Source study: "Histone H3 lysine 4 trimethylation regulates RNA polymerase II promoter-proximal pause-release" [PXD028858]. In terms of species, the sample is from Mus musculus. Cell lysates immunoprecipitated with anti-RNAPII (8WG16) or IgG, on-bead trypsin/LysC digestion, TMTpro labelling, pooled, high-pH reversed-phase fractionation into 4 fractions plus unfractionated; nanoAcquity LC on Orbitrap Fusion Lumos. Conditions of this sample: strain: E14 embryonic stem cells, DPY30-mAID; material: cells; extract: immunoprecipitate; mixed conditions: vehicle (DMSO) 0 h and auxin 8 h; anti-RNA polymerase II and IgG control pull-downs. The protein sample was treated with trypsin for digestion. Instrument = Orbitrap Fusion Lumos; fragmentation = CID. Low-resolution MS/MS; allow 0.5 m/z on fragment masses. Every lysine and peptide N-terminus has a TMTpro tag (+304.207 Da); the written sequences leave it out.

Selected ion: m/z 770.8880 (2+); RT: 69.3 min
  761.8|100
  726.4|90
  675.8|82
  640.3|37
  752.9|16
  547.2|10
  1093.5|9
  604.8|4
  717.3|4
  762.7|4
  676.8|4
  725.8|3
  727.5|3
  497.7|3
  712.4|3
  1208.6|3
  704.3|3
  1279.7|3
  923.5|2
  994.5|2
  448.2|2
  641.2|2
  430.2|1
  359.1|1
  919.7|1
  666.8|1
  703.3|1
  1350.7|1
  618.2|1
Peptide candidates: {"GETTTEAVDAATA": "99%"}
Formula: C57[13C]7H106N14[15N]2O27 | Theoretical neutral mass: 1539.7589 Da | Precursor error: +1.7 ppm | Intensity explained: 33% | Cleavages seen: 6 of 12 | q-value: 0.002 | Source protein: Immunoglobulin G-binding protein G (spg, P06654) | Taxon: Streptococcus sp. | Neutral mass: 1539.761 Da
Fragment matches: y5-H2O at 430.2, y5 at 448.2, y6 at 547.2, precursor-H2O++ at 761.8, b6 at 923.5, b7 at 994.5, b8 at 1093.5, b9 at 1208.6, b10 at 1279.7, b11 at 1350.7